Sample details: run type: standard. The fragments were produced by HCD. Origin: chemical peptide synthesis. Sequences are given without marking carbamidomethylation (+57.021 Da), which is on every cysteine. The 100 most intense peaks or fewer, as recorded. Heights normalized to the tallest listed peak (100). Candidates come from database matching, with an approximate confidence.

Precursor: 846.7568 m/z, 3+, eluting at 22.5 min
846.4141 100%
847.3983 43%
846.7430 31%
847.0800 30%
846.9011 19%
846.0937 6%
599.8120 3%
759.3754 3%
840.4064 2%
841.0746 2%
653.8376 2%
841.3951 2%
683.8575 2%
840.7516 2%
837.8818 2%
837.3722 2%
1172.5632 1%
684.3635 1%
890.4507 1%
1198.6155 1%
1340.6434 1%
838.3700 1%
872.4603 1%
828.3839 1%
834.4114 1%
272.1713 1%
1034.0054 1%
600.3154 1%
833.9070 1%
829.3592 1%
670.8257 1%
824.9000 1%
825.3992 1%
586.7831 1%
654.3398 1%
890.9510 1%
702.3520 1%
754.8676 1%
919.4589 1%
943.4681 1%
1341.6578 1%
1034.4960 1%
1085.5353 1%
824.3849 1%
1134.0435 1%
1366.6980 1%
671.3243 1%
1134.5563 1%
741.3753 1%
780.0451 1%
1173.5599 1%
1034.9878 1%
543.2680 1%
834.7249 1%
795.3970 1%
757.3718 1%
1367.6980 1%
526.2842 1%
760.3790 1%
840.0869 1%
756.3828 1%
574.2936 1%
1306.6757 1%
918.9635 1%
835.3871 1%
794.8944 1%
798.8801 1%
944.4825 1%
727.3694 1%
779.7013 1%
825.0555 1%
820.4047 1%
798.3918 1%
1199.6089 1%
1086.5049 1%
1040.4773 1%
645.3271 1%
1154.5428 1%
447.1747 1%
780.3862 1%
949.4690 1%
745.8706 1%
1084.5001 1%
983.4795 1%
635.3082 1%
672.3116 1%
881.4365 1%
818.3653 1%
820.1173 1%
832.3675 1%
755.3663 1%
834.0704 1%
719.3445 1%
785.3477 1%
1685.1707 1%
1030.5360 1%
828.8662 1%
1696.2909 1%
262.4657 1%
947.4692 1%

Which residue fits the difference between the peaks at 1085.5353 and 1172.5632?
The step is 87.0279; serine (S) has residue mass 87.0320 and matches it.

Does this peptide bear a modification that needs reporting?
Modifications to report: none.

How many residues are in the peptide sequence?
29 amino acid residues.

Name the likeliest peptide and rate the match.
ASGSAGKPTGEAASPAPASAIGGASSQPR
Probability correct: 99%

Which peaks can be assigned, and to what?
272.1713 (y2 +PR), 574.2936 (y5 +SSQ), 645.3271 (y6 +A), 702.3520 (y7 +G), 759.3754 (y8 +G), 872.4603 (y9 +I), 1030.5360 (y11 +SA), 1198.6155 (y13 +PA), 599.8120 (y13 2+), 1366.6980 (y15 +PA), 683.8575 (y15 2+), 727.3694 (y16 2+ +S), 757.3718 (b9), 1085.5353 (b13), 543.2680 (b13 2+), 1172.5632 (b14 +S), 586.7831 (b14 2+), 635.3082 (b15 2+ +P), 1340.6434 (b16 +A), 670.8257 (b16 2+), 719.3445 (b17 2+ +P), 754.8676 (b18 2+ +A), 798.3918 (b19 2+ +S), 833.9070 (b20 2+ +A), 890.4507 (b21 2+ +I), 918.9635 (b22 2+ +G), 947.4692 (b23 2+ +G), 1134.0435 (b27 2+), 741.3753 (y8-H2O), 1154.5428 (b14-H2O), 745.8706 (b18-H2O 2+), 824.9000 (b20-H2O 2+), 881.4365 (b21-H2O 2+), 840.7516 (precursor-H2O 3+), 841.0746 (precursor-NH3 3+), 600.3154 (y13 2+ 13C), 671.3243 (b16 2+ 13C), 684.3635 (y15 2+ 13C), 755.3663 (b18 2+ 13C), 760.3790 (y8 13C), 825.3992 (b20-H2O 2+ 13C), 834.4114 (b20 2+ 13C), 890.9510 (b21 2+ 13C), 919.4589 (b22 2+ 13C), 1173.5599 (b14 13C), 1199.6089 (y13 13C), 1341.6578 (b16 13C), 1367.6980 (y15 13C)

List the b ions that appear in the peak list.
b9, b13, b14, b15, b16, b17, b18, b19, b20, b21, b22, b23 and b27.